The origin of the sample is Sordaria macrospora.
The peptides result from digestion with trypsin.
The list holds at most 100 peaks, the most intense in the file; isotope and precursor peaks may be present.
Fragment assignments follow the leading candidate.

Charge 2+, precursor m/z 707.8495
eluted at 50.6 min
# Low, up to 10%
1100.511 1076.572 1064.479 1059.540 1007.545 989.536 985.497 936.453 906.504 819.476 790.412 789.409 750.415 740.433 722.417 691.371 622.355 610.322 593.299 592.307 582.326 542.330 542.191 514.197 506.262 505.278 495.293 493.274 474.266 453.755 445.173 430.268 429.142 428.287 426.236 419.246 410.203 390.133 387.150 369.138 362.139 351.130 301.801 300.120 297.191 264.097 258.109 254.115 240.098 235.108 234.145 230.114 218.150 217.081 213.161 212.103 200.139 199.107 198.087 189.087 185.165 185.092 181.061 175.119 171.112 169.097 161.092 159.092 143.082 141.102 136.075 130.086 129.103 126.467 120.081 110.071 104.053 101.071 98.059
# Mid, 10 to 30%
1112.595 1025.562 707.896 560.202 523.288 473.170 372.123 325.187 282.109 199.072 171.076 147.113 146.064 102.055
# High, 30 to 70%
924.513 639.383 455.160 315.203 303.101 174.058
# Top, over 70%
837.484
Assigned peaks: y1 (147.113), y2 (218.150), y3 (315.203), y4 (428.287), y5 (542.330), y6 (639.383), y7 (740.433), y8 (837.484), y8^2 (419.246), y9 (924.513), y10 (1025.562), y11 (1112.595), b1 (174.058), b2 (303.101), b3 (390.133), y1-H2O (129.103), y1-NH3 (130.086), y2-H2O (200.139), y3-H2O (297.191), y6-NH3 (622.355), y7-H2O (722.417), y8-H2O (819.476), y9-H2O (906.504), y9-H2O^2 (453.755), y10-H2O (1007.545), b3-H2O (372.123), b4-H2O (473.170), b5-H2O (560.202), a1 (146.064), a3 (362.139), int(PA-CO) (141.102), int(ST-CO) (161.092), int(PA) (169.097), int(ST-H2O) (171.076), int(PT-CO) (171.112), int(SP) (185.092), int(ST) (189.087), int(ES-H2O) (199.072), int(PT) (199.107), int(PN) (212.103), int(ES) (217.081), int(PNL) (325.187), int(PTPN) (410.203), int(TPNL) (426.236), int(PNLPA) (493.274), int(PTPNL) (523.288), immonium E (102.055), immonium M (104.053)
Peptide matches:
1. (+42.01)-MESTSPTPNLPAK | 99%
Mods: acetylation on the N-terminus
Chemical formula: C60H99N15O22S
Theoretical neutral mass: 1413.6810 Da
Error: +2.4 ppm
Bond coverage: 12 of 12
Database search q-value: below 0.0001
Protein match: Enoyl reductase (ER) domain-containing protein (SMACR_04535, A0A8S8ZQZ8)
Protein positions: 1-13
Organism: Sordaria macrospora
Residues whose order the peaks leave open: none